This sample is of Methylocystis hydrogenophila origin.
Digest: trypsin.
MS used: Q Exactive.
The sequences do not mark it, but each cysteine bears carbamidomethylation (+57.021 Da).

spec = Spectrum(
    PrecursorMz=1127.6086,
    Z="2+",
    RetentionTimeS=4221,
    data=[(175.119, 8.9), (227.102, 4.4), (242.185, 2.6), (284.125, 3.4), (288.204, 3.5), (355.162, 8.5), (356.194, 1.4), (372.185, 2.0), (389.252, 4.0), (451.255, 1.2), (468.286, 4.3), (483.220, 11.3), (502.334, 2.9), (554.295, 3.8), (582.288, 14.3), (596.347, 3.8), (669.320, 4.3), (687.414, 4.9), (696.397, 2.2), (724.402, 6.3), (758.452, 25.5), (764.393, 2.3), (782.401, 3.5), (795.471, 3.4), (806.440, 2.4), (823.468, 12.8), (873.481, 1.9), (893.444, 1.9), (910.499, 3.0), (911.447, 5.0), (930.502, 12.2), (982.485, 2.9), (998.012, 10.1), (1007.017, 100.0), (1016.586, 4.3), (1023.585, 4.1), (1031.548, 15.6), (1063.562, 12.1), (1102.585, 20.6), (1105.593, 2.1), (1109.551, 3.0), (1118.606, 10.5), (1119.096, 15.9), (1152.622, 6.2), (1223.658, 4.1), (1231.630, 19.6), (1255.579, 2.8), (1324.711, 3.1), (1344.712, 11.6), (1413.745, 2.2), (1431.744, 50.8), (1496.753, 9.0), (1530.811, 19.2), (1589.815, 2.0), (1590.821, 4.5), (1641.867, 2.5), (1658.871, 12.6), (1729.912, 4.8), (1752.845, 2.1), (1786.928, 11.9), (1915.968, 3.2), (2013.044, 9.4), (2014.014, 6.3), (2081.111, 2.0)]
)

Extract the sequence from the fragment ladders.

The precursor ion (m/z 1127.6086, charge 2+) has a neutral mass of 2253.203 Da.

y series, read from the C-terminus, beginning at water plus a proton (19.018):
y1 175.119: +156.101 = R
y2 288.204: +113.085 = L/I
y3 389.252: +101.048 = T
y4 502.334: +113.082 = L/I
y6 687.414: +185.080 = a gap that could be A + N, or G + Q
y7 758.452: +71.038 = A
y8 873.481: +115.029 = D
y9 930.502: +57.021 = G
y10 1031.548: +101.046 = T
y11 1102.585: +71.037 = A
y12 1231.630: +129.045 = E
y13 1344.712: +113.082 = L/I
y14 1431.744: +87.032 = S
y15 1530.811: +99.067 = V
y16 1658.871: +128.060 = Q
y17 1729.912: +71.041 = A
y18 1786.928: +57.016 = G
y19 1915.968: +129.040 = E
From the last y ion to the intact peptide (MH+): 338.24 = unidentified residues

b series (read from the N-terminus; start 1.007, a proton):
b2 242.185: +241.178 = a gap that could be K + L/I
b4 468.286: +226.101 = a gap that could be E + P
b 596.347: +128.061 = a gap that could be Q, or A + G
b 724.402: +128.055 = Q
b 823.468: +99.066 = V
b 910.499: +87.031 = S
b 1023.585: +113.086 = L/I
b 1152.622: +129.037 = E
b 1223.658: +71.036 = A
b 1324.711: +101.053 = T
b 1496.753: +172.042 = a gap that could be D + G

Between the cleavages of b 242.185 and y 1915.968, by the precursor mass: 97.06 = P

Together the steps give {241.178}PEGAQVSLEATGDA{185.080}LTLR, with each open stretch written as its mass. Each L may be isoleucine.

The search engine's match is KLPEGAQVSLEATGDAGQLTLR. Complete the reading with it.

- KL: calculated 241.179, observed 241.178
- GQ: calculated 185.080, observed 185.080
Calculated mass 2253.196 Da; observed 2253.203 Da.

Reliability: high
Peaks accounted for: y20 2+ 1007.017; y14 1431.744; y7 758.452; y11 1102.585; y12 1231.630; y15 1530.811; prec-NH3 2+ 1119.096; y10 1031.548; int. PEGAQV 582.288; b8 823.468; y16 1658.871; y9 930.502; y21 2+ 1063.562; y18 1786.928; y13 1344.712; int. PEGAQ 483.220; prec-H2O 2+ 1118.606; y20-H2O 2+ 998.012; y20 2013.044; b15 1496.753; y1 175.119; int. PEGA 355.162; b7 724.402; b11 1152.622; y6 687.414; y17 1729.912; int. PE 227.102; b4 468.286; b12 1223.658; b10 1023.585; y3 389.252; b6 596.347; y2 288.204; a8 795.471; int. PEG 284.125; y19 1915.968; b13 1324.711; b9 910.499; y4 502.334; b2 242.185; b8-NH3 806.440; y14-H2O 1413.745; y8 873.481; int. GAQV 356.194; b4-NH3 451.255